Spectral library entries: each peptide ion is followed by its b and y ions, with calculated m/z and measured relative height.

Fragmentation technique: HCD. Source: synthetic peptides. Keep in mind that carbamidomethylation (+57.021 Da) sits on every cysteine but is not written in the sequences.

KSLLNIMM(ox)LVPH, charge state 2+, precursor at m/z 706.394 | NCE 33
253.130	100% [y2]
156.077	43% [y1]
1159.658	11% [b10]
1060.589	7% [b9]
474.256	5% [b8++]
669.429	5% [b6]
947.505	5% [b8]
352.198	3% [y3]
442.302	3% [b4]
743.358	3% [y6]
800.470	3% [b7]
216.134	2% [b2]
329.218	2% [b3]
556.345	2% [b5]
970.485	2% [y8]

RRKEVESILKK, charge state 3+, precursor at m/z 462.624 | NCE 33
620.380	100% [b10++]
556.333	99% [b9++]
499.791	96% [b8++]
147.113	49% [y1]
443.249	44% [b7++]
275.208	17% [y2]
399.733	15% [b6++]
998.574	6% [b8]
285.677	5% [b4++]
221.156	3% [b3++]
388.292	3% [y3]
1111.658	3% [b9]
157.108	2% [b2++]
313.210	2% [b2]
441.304	2% [b3]
588.408	2% [y5]
798.458	2% [b6]
885.490	2% [b7]
717.451	1% [y6]

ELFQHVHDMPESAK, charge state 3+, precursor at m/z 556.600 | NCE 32
531.277	100% [y5]
713.333	83% [y12++]
575.769	78% [y10++]
147.113	71% [y1]
914.404	60% [y8]
777.345	44% [y7]
662.318	43% [y6]
305.182	42% [y3]
243.134	33% [b2]
457.705	31% [y8++]
1013.472	22% [y9]
218.150	21% [y2]
507.240	18% [y9++]
639.798	17% [y11++]
266.142	13% [y5++]
434.225	9% [y4]
1150.531	9% [y10]
769.875	8% [y13++]
569.261	4% [b9++]

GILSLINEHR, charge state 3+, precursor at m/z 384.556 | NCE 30
555.263	100% [y4]
668.347	87% [y5]
175.119	53% [y1]
312.178	43% [y2]
868.464	33% [y7]
781.432	31% [y6]
171.113	29% [b2]
434.735	25% [y7++]
334.677	17% [y5++]
441.220	15% [y3]
391.219	11% [y6++]
278.135	4% [y4++]
284.197	3% [b3]
491.277	3% [y8++]

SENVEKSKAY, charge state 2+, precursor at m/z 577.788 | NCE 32
217.082	100% [b2]
725.383	78% [y6]
331.125	72% [b3]
182.081	65% [y1]
469.751	48% [y8++]
487.251	47% [b9++]
938.494	45% [y8]
253.118	41% [y2]
596.340	40% [y5]
824.451	30% [y7]
468.245	28% [y4]
430.193	20% [b4]
381.213	18% [y3]
902.458	16% [b8]
774.363	14% [b7]
534.272	12% [y9++]
973.495	12% [b9]
412.729	9% [y7++]
559.236	9% [b5]
451.733	6% [b8++]
363.195	1% [y6++]

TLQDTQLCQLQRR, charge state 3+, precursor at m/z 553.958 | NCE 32
723.368	100% [y11++]
659.338	34% [y10++]
601.825	26% [y9++]
215.139	9% [b2]
779.910	7% [y12++]
487.272	5% [y7++]
175.119	4% [y1]
551.301	4% [y8++]
430.730	3% [y6++]
343.198	1% [b3]

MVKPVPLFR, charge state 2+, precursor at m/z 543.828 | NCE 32
728.445	100% [y6]
428.774	22% [y7++]
532.324	13% [y4]
856.540	13% [y7]
231.116	5% [b2]
175.119	4% [y1]
631.393	4% [y5]
364.726	2% [y6++]
955.609	2% [y8]